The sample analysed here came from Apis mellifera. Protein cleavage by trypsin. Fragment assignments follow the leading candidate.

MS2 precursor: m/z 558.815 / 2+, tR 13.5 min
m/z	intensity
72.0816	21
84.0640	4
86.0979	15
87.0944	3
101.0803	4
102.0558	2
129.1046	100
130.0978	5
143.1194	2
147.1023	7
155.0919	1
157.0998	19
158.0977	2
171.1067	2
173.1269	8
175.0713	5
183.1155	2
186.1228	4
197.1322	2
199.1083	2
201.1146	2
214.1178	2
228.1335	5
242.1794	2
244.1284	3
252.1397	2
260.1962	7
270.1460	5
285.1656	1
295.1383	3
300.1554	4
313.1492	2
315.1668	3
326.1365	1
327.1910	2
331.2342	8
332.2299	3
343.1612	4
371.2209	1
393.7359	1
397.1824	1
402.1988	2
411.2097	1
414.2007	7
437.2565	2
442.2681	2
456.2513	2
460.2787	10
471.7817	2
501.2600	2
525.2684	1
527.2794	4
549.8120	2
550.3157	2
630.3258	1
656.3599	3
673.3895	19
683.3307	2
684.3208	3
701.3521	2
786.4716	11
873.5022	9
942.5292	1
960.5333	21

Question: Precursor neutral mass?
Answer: 1115.615 Da, where the mass equals 2 times (m/z − 1.00728).

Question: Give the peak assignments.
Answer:
a2 129.10
y9 960.53
immonium V 72.08
b2 157.10
y6 673.39
immonium L/I 86.10
y7 786.47
y4 460.28
y8 873.50
y3 331.23
y2 260.20
int NVEA 414.20
int LN 228.13
int SS 175.07
int VEA 300.16
int NVE 343.16
int NV-CO 186.12
b3 244.13
int SLN 315.17
y6-NH3 656.36
int NV 214.12
int SSLN 402.20
int LNVE 456.25
b4-H2O 313.15
parent-H2O++ M+1 550.32
y4-H2O 442.27
y8++ 437.26
immonium E 102.06
parent-H2O++ 549.81
y7++ 393.74
y9-H2O 942.53

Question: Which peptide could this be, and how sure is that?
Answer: GVSSLNVEALK (prob. 0.99)

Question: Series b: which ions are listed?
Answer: b2 and b3.

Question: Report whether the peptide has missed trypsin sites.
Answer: Missed sites: 0.

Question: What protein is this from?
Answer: Probable serine/threonine-protein kinase kinX (LOC100577939, A0A7M7L4T7), residues 319 to 329.

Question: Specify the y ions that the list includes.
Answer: y2, y3, y4, y6, y7, y8 and y9.